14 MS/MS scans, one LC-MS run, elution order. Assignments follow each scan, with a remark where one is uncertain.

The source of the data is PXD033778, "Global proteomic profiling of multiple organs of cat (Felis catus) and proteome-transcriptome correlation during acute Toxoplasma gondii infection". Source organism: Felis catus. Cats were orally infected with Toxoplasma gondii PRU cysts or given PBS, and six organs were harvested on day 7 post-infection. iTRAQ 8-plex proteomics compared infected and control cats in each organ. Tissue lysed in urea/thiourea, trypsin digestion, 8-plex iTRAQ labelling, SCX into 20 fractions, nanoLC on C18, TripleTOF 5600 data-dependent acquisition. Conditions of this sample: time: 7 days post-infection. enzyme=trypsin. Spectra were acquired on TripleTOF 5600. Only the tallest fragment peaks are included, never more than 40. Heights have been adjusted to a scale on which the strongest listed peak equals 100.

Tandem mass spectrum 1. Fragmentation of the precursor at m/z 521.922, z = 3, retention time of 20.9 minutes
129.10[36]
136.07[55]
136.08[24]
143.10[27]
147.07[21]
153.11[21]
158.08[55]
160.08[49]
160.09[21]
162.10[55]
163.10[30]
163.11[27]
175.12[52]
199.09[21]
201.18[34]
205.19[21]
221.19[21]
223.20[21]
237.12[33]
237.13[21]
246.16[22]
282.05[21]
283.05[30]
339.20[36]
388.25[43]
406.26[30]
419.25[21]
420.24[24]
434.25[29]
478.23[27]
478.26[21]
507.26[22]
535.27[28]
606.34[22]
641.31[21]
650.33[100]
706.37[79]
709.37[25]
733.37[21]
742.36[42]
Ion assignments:
175.12	y1+
709.37	y6+
507.26	b2+
136.07	imm Y
Proposed sequence: [iTRAQ8plex]-SDSGGFATQAYR
Chance of being right: 55%
Lower-ranked matches: something else, probability 45%
Neutral mass: 1562.744 Da

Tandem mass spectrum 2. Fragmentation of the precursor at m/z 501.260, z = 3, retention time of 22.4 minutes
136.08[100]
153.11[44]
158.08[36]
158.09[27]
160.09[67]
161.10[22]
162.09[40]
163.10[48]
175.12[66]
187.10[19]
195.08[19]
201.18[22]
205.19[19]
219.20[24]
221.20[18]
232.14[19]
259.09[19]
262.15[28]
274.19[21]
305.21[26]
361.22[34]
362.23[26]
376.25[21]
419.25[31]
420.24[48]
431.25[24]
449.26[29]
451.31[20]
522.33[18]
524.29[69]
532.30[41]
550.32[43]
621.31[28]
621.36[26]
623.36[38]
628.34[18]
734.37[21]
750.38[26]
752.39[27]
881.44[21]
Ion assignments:
175.12	y1+
274.19	y2+
361.22	y3+
524.29	y4+
623.36	y5+
752.39	y6+
881.44	y7+
362.23	b1+
449.26	b2+
550.32	b3+
621.36	b4+
750.38	b5+
158.09	y1-NH3+
734.37	y6-H2O+
431.25	b2-H2O+
532.30	b3-H2O+
259.09	int(EE)
136.08	imm Y
Proposed sequence: [iTRAQ8plex]-GSTAEEVYSVR
Chance of being right: 99%
Lower-ranked matches: none close
Chemical formula: C57[13C]7H104N17[15N]O23
Theoretical neutral mass: 1500.7727 Da
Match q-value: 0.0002
Neutral mass: 1500.758 Da

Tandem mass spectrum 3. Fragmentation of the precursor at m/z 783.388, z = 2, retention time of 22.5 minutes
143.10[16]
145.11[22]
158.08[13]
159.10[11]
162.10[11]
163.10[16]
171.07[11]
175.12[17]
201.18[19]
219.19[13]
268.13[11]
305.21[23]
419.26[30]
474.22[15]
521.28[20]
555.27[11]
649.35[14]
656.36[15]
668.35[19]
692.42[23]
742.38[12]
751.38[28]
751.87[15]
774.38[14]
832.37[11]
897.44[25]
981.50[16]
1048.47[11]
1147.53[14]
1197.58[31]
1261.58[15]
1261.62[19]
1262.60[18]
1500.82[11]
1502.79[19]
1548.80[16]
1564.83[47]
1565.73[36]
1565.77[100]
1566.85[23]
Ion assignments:
175.12	y1+
1048.47	y8+
1147.53	y9+
419.26	b1+
774.38	p-H2O++
305.21	whole tag
Proposed sequence: [iTRAQ8plex]-NVLNQEEMER
Chance of being right: 90%
Lower-ranked matches: none close
Chemical formula: C57[13C]7H108N19[15N]O23S
Theoretical neutral mass: 1564.7822 Da
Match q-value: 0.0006
Neutral mass: 1564.761 Da

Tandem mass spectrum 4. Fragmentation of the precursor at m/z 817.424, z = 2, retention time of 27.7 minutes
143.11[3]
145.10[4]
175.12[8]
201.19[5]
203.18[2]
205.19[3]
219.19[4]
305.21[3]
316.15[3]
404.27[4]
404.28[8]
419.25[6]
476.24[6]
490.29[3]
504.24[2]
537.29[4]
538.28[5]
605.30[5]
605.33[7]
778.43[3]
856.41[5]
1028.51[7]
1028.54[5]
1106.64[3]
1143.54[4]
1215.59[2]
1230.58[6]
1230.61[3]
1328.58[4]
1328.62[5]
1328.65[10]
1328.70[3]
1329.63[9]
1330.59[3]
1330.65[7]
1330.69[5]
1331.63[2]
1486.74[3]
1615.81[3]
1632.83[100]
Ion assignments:
175.12	y1+
476.24	y4+
856.41	y8+
1143.54	y10+
1230.58	y11+
404.28	b1+
778.43	b4+
305.21	whole tag
Proposed sequence: [iTRAQ8plex]-VSWTPPADSVDR
Chance of being right: 90%
Lower-ranked matches: none close
Chemical formula: C65[13C]7H112N19[15N]O23
Theoretical neutral mass: 1632.8414 Da
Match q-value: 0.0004
Neutral mass: 1632.833 Da

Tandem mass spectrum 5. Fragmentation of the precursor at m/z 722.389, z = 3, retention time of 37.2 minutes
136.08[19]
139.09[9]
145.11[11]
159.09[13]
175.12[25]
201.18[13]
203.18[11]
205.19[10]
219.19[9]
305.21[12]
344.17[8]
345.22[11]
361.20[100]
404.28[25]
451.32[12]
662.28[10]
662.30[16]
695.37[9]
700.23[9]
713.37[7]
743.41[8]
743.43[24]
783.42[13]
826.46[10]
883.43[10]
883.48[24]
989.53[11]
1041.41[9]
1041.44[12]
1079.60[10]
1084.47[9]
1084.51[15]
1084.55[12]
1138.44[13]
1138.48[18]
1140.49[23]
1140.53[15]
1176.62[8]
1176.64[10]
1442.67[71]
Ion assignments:
175.12	y1+
883.48	y8+
1079.60	y10+
1176.64	y11+
713.37	b4+
826.46	b5+
989.53	b6+
695.37	b4-H2O+
136.08	imm Y
Proposed sequence: [iTRAQ8plex]-SSFSIYPPVPGQESPLR
Chance of being right: 90%
Lower-ranked matches: none close
Chemical formula: C92[13C]7H153N24[15N]O29
Theoretical neutral mass: 2164.1471 Da
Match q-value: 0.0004
Neutral mass: 2164.145 Da

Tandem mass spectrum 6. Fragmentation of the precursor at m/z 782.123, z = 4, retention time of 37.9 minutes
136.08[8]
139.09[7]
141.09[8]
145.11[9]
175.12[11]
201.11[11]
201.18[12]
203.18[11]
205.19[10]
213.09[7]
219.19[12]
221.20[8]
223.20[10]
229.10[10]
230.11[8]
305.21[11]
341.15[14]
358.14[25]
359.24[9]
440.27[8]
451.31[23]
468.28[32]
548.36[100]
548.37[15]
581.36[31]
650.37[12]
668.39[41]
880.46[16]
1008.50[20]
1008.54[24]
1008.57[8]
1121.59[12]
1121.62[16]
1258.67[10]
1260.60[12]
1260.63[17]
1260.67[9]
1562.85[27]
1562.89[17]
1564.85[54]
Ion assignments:
451.31	y1+
548.37	y2+
468.28	b1+
581.36	b2+
668.39	b3+
880.46	b5+
1008.54	b6+
1121.62	b7+
650.37	b3-H2O+
440.27	a1+
341.15	int(PDQ)
358.14	int(PME)
136.08	imm Y
Proposed sequence: [iTRAQ8plex]-YISPDQLPMEYGGTMTDSDGDPK[iTRAQ8plex]
Chance of being right: 90%
Lower-ranked matches: none close
Chemical formula: C121[13C]14H209N31[15N]2O47S2
Theoretical neutral mass: 3124.4830 Da
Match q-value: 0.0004
Neutral mass: 3124.463 Da

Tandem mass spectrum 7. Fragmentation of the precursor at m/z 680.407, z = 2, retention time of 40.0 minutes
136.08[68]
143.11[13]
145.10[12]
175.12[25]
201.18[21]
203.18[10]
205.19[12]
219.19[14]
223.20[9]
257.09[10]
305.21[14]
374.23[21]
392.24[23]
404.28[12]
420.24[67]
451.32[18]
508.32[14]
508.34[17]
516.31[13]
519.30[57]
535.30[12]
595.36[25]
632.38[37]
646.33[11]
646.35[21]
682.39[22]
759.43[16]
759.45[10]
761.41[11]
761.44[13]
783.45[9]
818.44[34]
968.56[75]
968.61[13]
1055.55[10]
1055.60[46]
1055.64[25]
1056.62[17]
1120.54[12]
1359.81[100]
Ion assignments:
175.12	y1+
516.31	y4+
968.56	y8+
392.24	b1+
1359.81	p+
305.21	whole tag
Proposed sequence: [iTRAQ8plex]-SPLLEIVER
Chance of being right: 90%
Lower-ranked matches: none close
Chemical formula: C54[13C]7H106N15[15N]O18
Theoretical neutral mass: 1358.8076 Da
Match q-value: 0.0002
Neutral mass: 1358.799 Da

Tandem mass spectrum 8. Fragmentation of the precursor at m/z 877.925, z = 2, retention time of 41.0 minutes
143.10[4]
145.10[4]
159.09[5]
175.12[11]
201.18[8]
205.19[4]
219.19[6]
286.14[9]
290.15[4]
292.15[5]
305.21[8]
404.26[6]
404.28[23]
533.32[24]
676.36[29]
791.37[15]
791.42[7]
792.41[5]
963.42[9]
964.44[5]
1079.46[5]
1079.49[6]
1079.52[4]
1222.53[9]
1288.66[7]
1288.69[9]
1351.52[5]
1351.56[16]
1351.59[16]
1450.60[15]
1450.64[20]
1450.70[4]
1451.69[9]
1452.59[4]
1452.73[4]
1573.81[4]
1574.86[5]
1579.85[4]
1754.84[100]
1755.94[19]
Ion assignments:
175.12	y1+
676.36	y5+
791.37	y6+
963.42	y8+
1222.53	y10+
1351.59	y11+
404.28	b1+
533.32	b2+
792.41	b4+
1079.49	b7+
1754.84	p+
159.09	imm W
305.21	whole tag
Proposed sequence: [iTRAQ8plex]-VEC[Carbamidomethyl]VGDDIAWMR
Chance of being right: 99%
Lower-ranked matches: none close
Chemical formula: C68[13C]7H119N20[15N]O23S2
Theoretical neutral mass: 1753.8434 Da
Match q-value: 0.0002
Neutral mass: 1753.835 Da

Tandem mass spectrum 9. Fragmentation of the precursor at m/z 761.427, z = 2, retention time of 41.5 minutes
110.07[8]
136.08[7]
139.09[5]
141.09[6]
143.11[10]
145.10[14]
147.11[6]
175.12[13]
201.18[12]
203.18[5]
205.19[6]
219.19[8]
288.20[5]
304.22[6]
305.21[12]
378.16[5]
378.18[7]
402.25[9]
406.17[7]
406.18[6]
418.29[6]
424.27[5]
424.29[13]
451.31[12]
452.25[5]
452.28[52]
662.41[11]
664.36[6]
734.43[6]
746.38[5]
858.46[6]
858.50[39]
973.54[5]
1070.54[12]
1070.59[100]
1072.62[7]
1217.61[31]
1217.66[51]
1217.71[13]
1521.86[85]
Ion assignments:
175.12	y1+
402.25	y3+
858.50	y7+
973.54	y8+
1070.59	y9+
452.28	b1+
664.36	b3+
424.29	a1+
1521.86	p+
305.21	whole tag
Proposed sequence: [iTRAQ8plex]-FPDLTIELNR
Chance of being right: 99%
Lower-ranked matches: none close
Chemical formula: C62[13C]7H112N17[15N]O20
Theoretical neutral mass: 1520.8505 Da
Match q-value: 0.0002
Neutral mass: 1520.839 Da

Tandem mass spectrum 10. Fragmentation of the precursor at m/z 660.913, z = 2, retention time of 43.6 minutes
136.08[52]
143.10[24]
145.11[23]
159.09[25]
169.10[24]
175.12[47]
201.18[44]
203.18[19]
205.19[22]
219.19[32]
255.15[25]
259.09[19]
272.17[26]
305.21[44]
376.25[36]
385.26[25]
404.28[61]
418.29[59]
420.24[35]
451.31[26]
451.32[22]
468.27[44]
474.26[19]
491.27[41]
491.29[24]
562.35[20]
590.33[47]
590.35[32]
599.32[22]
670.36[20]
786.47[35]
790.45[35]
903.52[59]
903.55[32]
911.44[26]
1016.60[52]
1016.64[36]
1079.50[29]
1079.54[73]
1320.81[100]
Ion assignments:
175.12	y1+
272.17	y2+
385.26	y3+
790.45	y6+
903.52	y7+
418.29	b1+
255.15	y2-NH3+
1320.81	p+
136.08	imm Y
Proposed sequence: [iTRAQ8plex]-ILYLEIPR
Chance of being right: 99%
Lower-ranked matches: none close
Chemical formula: C56[13C]7H105N14[15N]O15
Theoretical neutral mass: 1319.8120 Da
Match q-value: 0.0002
Neutral mass: 1319.811 Da

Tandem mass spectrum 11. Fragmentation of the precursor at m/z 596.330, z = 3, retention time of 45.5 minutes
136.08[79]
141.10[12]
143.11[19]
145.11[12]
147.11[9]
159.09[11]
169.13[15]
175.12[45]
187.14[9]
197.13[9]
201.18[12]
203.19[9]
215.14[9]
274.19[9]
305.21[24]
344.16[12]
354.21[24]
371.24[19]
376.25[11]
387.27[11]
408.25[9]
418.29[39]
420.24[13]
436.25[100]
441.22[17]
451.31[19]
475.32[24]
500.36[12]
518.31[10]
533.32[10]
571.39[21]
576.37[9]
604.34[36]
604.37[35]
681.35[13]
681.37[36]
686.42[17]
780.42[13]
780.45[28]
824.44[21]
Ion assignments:
175.12	y1+
274.19	y2+
371.24	y3+
518.31	y4+
681.37	y5+
780.45	y6+
436.25	b1+
354.21	y3-NH3+
408.25	a1+
187.14	int(TI-CO)
215.14	int(TI)
136.08	imm Y
305.21	whole tag
Proposed sequence: [iTRAQ8plex]-MPPYTIVYFPVR
Chance of being right: 99%
Lower-ranked matches: none close
Chemical formula: C80[13C]7H131N18[15N]O19S
Theoretical neutral mass: 1785.9795 Da
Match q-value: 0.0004
Neutral mass: 1785.968 Da

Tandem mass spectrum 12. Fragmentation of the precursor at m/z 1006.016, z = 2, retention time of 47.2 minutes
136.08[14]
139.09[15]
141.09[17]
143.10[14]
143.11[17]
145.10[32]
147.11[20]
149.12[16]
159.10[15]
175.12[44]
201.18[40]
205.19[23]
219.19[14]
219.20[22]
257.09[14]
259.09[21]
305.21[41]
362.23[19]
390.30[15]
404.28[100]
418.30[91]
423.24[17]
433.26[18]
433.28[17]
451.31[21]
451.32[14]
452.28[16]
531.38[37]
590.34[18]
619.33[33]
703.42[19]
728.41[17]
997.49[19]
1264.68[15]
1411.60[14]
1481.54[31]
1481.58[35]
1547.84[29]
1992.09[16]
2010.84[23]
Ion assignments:
175.12	y1+
433.26	b1+
619.33	b3+
997.49	p-NH3++
Proposed sequence: [iTRAQ8plex]-QADEEFQILANSWR
Chance of being right: 60%
Lower-ranked matches: something else, probability 40%
Neutral mass: 2010.017 Da

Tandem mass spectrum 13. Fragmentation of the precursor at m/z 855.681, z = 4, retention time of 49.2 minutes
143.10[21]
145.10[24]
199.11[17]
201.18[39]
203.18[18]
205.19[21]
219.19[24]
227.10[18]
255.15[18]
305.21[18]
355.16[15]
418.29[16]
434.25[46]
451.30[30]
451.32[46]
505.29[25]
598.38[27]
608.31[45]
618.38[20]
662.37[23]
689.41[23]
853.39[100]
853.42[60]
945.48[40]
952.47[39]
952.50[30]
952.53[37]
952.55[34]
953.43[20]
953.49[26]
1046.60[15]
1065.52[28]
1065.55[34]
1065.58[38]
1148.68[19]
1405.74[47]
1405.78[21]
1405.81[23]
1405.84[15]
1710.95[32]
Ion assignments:
451.32	y1+
598.38	y2+
952.53	y5+
1148.68	y7+
608.31	b3+
853.39	b5+
952.47	b6+
1065.55	b7+
355.16	int(PEQ)
305.21	whole tag
Proposed sequence: [iTRAQ8plex]-SSEMNVLIPTEGGDFNEFPVPEQFK[iTRAQ8plex]
Chance of being right: 90%
Lower-ranked matches: none close
Chemical formula: C140[13C]14H235N35[15N]2O48S
Theoretical neutral mass: 3418.7216 Da
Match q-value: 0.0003
Neutral mass: 3418.695 Da

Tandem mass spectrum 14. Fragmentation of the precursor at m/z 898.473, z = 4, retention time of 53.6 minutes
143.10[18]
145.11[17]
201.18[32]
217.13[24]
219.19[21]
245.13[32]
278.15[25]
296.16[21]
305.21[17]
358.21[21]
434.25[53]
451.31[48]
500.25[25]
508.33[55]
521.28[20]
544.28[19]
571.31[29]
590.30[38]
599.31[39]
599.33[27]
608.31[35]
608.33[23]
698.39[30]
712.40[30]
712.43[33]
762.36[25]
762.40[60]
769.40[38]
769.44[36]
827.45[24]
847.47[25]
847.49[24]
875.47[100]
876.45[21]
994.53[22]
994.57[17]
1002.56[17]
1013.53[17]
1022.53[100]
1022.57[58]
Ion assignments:
451.31	y1+
508.33	y2+
712.43	y4+
827.45	y5+
434.25	b1+
521.28	b2+
608.31	b3+
762.40	b5+
875.47	b6+
1022.53	b7+
590.30	b3-H2O+
847.47	a6+
994.53	a7+
500.25	int(PPTFG)
305.21	whole tag
Proposed sequence: [iTRAQ8plex]-ESSPGLFPPTFGVVAPFLADLDTTDGFGK[iTRAQ8plex]
Chance of being right: 90%
Lower-ranked matches: none close
Chemical formula: C153[13C]14H252N36[15N]2O49
Theoretical neutral mass: 3589.8806 Da
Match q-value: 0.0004
Neutral mass: 3589.863 Da